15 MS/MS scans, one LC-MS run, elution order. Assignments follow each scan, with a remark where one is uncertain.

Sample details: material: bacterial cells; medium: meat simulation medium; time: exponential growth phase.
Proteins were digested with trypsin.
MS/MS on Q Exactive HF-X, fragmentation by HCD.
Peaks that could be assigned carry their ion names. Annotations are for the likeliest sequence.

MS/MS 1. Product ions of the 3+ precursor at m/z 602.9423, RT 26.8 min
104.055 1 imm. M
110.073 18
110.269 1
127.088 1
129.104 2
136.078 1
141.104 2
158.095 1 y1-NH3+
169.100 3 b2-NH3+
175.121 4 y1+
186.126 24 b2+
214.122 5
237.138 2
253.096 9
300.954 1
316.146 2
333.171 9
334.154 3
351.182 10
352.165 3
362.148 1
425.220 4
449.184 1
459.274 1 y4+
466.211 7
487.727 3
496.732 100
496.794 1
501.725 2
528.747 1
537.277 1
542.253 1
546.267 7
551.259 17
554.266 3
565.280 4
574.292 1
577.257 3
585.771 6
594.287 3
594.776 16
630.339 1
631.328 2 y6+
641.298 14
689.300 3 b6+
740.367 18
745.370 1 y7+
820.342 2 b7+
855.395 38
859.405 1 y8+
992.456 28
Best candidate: KGEMQDMQNNGN[Deamidated]GQVR
Probability correct: 55%
Alternatives: KGEMQDMQNN[Deamidated]GNGQVR 30%

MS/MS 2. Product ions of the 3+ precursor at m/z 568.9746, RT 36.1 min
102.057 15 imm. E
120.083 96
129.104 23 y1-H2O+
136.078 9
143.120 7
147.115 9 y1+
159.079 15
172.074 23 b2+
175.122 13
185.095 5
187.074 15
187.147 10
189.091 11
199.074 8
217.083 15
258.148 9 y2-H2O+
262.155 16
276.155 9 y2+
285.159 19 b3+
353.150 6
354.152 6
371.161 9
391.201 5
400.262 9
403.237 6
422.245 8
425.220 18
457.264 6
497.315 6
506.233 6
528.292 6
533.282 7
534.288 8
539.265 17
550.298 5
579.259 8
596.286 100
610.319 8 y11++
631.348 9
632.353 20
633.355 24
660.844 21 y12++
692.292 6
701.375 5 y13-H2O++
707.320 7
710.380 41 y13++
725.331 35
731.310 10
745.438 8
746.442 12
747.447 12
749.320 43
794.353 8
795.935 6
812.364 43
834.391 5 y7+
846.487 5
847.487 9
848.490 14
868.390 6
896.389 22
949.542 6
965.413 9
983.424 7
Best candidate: NGIVTSAVKDAEKDEK via the M+1 peak
Probability correct: 90%
Calculated monoisotopic mass: 1702.8737 Da | Protein: Tex family protein (RAK27_02240, A0AAW9K2F2)

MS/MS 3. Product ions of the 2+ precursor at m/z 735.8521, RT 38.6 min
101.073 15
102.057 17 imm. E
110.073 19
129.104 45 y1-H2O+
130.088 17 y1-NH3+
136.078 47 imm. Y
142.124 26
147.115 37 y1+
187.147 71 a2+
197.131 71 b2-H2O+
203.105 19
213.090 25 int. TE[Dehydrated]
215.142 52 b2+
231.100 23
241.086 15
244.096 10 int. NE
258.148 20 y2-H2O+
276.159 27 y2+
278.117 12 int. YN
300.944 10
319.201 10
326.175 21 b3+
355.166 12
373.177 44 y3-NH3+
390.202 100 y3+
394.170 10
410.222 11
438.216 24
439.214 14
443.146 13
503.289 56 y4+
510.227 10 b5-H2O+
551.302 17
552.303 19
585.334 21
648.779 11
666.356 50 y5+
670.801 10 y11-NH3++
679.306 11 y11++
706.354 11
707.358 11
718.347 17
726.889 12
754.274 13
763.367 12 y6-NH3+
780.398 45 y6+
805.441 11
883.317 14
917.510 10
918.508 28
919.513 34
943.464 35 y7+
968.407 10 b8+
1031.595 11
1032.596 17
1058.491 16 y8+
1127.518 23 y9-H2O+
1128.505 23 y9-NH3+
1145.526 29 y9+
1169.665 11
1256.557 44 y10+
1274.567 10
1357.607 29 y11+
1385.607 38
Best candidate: ITE[Dehydrated]SDYNYINEK
Probability correct: 55%
Alternatives: ITES[Dehydrated]DYNYINEK 25%; IT[Dehydrated]ESDYNYINEK 5%
Protein: Extracellular electron transfer flavoprotein PplA (pplA, A0AAW9K6Z1)

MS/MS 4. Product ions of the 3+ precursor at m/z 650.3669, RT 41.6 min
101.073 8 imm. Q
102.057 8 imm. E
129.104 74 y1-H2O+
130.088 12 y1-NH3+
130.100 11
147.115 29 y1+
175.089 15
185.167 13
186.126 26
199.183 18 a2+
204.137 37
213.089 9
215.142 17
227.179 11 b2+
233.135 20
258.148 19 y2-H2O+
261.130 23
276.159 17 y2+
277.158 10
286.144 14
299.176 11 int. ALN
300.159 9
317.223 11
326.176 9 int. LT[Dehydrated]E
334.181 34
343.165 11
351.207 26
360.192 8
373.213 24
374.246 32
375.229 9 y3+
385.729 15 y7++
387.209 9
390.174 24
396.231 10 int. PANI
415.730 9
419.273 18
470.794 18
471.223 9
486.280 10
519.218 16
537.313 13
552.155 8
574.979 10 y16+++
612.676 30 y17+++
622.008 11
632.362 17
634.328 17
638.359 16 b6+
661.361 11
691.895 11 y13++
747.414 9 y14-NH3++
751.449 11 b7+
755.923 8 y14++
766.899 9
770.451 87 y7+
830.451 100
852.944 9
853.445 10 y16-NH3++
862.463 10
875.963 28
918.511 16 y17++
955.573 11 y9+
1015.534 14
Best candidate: ILT[Dehydrated]EQALNEGKPANIVEK
Probability correct: 55%
Alternatives: ILTE[Dehydrated]QALNEGKPANIVEK 35%
Protein: Elongation factor Ts (tsf, A0AAW9JZS4)

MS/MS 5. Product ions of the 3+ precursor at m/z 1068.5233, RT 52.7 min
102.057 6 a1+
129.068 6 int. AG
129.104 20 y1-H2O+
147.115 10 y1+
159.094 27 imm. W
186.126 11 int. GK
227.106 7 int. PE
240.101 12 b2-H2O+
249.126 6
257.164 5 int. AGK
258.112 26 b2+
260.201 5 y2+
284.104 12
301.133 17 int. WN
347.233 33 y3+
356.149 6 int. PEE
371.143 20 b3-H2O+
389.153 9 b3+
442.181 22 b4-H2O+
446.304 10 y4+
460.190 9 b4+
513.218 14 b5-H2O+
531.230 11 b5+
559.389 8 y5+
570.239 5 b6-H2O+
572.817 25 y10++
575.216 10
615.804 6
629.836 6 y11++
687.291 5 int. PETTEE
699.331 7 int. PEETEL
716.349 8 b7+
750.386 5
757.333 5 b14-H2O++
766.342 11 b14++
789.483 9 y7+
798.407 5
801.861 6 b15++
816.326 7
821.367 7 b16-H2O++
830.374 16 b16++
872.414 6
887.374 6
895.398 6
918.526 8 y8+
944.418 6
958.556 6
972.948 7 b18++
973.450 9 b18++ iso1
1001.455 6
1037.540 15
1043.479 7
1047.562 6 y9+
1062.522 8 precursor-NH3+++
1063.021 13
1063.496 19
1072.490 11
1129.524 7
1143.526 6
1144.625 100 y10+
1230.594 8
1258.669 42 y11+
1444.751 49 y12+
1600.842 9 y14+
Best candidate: EQMAAGKPETTEEEAGVWNPEETELVSLK via the M+1 peak
Probability correct: 99%
Calculated monoisotopic mass: 3201.5024 Da | Protein: Methionine--tRNA ligase (metG, A0AAW9JS14)

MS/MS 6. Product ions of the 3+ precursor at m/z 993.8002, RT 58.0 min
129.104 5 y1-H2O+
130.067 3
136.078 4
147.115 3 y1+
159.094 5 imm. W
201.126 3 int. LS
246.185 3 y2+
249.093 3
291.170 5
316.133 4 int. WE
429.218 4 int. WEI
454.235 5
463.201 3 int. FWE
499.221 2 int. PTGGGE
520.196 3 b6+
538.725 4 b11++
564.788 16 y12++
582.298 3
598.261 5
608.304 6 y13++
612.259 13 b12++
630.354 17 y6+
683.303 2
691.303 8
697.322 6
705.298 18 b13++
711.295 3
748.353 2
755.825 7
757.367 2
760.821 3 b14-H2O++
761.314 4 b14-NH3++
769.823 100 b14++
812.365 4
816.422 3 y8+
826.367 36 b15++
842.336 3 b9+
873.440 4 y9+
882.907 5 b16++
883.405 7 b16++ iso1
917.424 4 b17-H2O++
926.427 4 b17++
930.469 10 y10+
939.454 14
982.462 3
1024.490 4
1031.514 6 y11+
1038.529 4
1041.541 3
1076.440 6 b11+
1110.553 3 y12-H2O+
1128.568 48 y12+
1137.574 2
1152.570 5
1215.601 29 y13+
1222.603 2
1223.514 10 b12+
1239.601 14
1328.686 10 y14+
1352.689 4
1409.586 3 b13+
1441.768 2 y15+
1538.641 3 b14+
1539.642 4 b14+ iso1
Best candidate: N[Ammonia-loss]NGGGHANHSFFWEILSPTGGGEPTGEVK
Probability correct: 30%
Alternatives: NN[Ammonia-loss]GGGHANHSFFWEILSPTGGGEPTGEVK 30%; NNGGGHAN[Ammonia-loss]HSFFWEILSPTGGGEPTGEVK 15%; none of these 25%

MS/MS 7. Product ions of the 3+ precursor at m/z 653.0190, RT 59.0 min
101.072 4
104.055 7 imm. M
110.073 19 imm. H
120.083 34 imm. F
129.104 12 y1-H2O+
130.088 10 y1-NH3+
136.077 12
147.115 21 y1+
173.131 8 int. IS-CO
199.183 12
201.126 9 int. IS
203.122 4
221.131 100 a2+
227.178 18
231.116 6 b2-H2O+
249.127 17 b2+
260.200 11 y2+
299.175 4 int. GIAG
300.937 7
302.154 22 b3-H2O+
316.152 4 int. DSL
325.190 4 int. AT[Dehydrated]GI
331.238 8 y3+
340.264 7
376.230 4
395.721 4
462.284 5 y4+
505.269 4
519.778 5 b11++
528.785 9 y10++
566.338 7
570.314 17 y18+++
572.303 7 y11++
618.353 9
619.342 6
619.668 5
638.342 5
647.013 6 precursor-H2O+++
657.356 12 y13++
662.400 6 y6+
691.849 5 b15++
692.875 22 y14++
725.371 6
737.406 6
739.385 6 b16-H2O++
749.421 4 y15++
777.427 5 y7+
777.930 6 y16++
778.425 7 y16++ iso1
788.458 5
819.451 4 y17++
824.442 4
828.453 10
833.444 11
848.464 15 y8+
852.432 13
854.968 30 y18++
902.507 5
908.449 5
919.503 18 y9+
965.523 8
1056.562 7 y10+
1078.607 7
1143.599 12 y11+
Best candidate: TFAT[Dehydrated]GIAGISHAADSLMAIK
Probability correct: 80%
Alternatives: none of these 20%

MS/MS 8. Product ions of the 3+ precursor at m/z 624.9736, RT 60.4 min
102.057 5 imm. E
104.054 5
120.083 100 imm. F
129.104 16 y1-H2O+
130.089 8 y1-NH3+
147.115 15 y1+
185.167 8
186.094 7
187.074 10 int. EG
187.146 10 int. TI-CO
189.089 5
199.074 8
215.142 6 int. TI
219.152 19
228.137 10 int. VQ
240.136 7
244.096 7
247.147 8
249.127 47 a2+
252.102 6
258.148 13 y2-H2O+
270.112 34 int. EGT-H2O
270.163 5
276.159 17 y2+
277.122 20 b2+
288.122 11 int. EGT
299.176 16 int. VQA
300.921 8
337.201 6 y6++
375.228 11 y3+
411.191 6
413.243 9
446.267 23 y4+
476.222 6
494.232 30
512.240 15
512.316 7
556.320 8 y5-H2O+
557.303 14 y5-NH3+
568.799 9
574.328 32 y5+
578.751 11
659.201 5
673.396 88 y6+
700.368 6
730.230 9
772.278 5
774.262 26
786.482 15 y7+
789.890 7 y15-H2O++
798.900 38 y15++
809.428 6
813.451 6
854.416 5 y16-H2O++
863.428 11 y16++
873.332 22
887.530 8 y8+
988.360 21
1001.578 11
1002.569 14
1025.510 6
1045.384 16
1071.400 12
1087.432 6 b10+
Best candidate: FEGTEDAVDTIVQAVEK with a sodium ion in place of a proton (+21.982 Da); the site is not settled
Probability correct: 90%
Protein: Enolase (eno, A0AAW9JYH5)

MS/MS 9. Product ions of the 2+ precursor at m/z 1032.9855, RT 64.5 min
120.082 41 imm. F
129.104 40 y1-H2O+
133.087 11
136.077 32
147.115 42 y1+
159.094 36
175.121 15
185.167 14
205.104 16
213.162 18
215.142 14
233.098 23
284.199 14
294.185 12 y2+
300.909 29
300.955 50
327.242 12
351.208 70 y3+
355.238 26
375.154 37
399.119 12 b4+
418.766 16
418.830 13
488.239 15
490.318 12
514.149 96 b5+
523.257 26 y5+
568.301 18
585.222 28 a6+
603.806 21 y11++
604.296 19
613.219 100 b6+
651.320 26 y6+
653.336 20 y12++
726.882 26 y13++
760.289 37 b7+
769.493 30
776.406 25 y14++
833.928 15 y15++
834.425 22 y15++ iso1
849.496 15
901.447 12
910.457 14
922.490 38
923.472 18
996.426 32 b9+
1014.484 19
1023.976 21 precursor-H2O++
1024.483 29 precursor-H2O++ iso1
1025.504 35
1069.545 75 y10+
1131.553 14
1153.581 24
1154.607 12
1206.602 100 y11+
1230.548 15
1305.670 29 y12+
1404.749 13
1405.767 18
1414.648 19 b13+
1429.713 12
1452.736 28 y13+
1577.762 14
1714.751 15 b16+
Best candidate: EN[Ammonia-loss]GDDVFVHFSAIQGDGFK
Probability correct: 70%
Alternatives: none of these 30%

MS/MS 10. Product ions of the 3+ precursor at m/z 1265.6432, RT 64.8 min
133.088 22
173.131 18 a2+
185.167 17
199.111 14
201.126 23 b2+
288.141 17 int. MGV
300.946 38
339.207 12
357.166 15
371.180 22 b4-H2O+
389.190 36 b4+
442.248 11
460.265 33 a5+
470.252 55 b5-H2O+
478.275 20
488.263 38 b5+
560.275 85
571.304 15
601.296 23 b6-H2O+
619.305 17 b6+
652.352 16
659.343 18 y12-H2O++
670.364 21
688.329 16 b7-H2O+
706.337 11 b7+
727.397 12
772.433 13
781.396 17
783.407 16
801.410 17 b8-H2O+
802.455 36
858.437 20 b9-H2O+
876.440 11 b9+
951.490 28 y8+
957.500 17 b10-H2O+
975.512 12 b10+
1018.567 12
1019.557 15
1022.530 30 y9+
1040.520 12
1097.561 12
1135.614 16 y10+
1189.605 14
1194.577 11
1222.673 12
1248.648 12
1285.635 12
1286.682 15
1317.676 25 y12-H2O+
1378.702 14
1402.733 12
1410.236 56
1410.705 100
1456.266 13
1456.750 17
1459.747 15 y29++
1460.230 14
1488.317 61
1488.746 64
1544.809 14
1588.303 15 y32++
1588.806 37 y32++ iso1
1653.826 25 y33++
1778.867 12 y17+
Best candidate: SIMGVMSLGVGQGADVVITAEGADEAEAIAGIEETM[Oxidation]KK via the M+1 peak
Probability correct: 60%
Alternatives: SIMGVMSLGVGQ[Deamidated]GADVVITAEGADEAEAIAGIEETM[Oxidation]KK 30%
Protein: Phosphocarrier protein HPr (RAK27_07445, A0AAW9JPW0)

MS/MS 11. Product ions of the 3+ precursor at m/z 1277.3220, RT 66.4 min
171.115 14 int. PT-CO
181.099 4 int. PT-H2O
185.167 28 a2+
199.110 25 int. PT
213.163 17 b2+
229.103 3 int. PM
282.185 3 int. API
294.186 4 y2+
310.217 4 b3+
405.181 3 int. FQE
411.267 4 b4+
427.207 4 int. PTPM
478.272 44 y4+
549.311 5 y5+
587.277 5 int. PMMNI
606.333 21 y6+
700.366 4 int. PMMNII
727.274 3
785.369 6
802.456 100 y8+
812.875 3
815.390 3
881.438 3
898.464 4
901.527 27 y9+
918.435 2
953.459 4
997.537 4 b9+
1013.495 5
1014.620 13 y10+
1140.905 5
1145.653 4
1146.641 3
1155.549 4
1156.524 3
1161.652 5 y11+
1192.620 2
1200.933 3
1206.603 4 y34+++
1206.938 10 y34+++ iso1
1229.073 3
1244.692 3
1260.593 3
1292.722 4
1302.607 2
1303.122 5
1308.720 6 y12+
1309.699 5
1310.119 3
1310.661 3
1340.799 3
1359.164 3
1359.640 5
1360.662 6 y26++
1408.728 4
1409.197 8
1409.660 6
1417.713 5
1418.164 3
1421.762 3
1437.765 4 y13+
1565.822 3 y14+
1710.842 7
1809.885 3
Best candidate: VLPTPMMNIIN[Deamidated]GGSHSDAPIAFQEFM[Oxidation]IVPVGAPSFK
Probability correct: 70%
Alternatives: none of these 30%

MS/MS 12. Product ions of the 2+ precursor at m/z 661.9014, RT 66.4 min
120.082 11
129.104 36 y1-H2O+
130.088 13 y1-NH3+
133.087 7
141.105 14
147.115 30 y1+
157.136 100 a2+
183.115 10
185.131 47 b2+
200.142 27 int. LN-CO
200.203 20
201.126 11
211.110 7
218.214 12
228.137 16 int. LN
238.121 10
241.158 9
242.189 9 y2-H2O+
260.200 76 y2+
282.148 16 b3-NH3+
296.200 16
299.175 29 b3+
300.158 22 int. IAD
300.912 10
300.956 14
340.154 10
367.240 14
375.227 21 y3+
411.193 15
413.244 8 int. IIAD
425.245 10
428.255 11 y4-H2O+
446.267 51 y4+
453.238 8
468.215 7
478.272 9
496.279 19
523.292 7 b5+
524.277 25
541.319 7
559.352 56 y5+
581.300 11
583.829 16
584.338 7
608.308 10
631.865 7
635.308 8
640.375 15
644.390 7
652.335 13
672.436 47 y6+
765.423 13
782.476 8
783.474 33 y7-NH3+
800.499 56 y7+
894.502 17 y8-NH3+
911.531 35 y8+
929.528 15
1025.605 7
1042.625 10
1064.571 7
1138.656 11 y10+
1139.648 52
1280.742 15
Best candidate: ALNIE[Dehydrated]QIIADLK
Probability correct: 90%
Calculated monoisotopic mass: 1321.7606 Da | Protein: Large ribosomal subunit protein bL12 (rplL, A0AAW9K7U4)

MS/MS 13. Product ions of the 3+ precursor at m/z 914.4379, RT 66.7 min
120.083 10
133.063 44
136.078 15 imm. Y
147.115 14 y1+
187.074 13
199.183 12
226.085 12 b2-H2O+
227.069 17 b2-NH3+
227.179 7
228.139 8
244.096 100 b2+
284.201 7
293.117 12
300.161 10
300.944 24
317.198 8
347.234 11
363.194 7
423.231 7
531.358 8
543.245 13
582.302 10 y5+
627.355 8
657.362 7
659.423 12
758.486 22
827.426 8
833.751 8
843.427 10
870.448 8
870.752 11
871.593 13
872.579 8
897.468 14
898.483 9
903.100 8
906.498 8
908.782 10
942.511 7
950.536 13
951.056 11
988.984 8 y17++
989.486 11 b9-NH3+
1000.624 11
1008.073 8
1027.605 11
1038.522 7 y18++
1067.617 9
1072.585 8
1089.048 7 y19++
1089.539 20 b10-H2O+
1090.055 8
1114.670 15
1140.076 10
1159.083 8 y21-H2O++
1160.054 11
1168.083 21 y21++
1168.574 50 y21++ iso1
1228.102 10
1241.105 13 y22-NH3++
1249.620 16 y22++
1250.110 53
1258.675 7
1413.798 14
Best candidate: DQYGTTVLQTMLLSNVLEDQYGSK plus a calcium ion in place of two protons (+37.947 Da), site not determined
Probability correct: 40%
Alternatives: none of these 60%

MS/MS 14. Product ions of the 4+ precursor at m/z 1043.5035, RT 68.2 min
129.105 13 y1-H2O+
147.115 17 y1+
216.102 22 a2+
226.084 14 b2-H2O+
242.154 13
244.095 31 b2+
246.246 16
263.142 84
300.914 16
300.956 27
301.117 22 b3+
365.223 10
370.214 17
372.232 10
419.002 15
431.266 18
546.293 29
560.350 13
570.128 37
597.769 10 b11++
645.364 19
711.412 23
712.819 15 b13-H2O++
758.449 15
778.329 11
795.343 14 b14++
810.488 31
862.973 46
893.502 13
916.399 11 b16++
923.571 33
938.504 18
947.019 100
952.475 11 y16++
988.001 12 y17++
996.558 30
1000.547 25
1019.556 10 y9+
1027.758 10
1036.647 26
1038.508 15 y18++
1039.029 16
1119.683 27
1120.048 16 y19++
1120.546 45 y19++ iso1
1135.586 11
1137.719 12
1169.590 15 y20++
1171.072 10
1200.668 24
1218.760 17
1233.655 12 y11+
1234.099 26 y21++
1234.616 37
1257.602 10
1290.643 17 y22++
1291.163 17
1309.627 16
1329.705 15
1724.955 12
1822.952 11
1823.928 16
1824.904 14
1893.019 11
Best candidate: NEGVDTTHNPEFTM[Oxidation]LEVYTAYTDYKDVMDLTEGLIK via the M+2 peak
Probability correct: 90%
Calculated monoisotopic mass: 4167.9181 Da | Protein: Lysine--tRNA ligase (lysS, A0AAW9K339)

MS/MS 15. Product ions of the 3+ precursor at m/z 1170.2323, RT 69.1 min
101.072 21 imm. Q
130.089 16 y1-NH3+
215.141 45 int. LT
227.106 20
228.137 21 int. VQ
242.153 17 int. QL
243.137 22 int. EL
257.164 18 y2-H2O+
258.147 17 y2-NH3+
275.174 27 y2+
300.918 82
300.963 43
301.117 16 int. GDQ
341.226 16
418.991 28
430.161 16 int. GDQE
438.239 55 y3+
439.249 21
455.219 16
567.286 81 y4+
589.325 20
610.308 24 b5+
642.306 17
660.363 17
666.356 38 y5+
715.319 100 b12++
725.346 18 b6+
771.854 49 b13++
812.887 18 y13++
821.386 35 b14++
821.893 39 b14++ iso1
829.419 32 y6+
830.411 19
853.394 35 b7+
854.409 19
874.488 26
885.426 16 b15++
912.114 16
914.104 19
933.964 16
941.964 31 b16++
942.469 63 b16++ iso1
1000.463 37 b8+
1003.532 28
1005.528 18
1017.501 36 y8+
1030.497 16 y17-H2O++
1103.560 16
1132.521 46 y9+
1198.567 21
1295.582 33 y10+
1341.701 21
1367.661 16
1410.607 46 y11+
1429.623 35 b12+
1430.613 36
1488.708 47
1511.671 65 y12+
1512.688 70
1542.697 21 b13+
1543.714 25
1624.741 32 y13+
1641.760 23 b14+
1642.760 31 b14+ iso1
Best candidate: HLDMLDQFGDQELVQLLTDYDSTYVEYQK via the M+2 peak
Probability correct: 99%
Calculated monoisotopic mass: 3505.6235 Da | Protein: DNA repair protein RecN (recN, A0AAW9JNX6)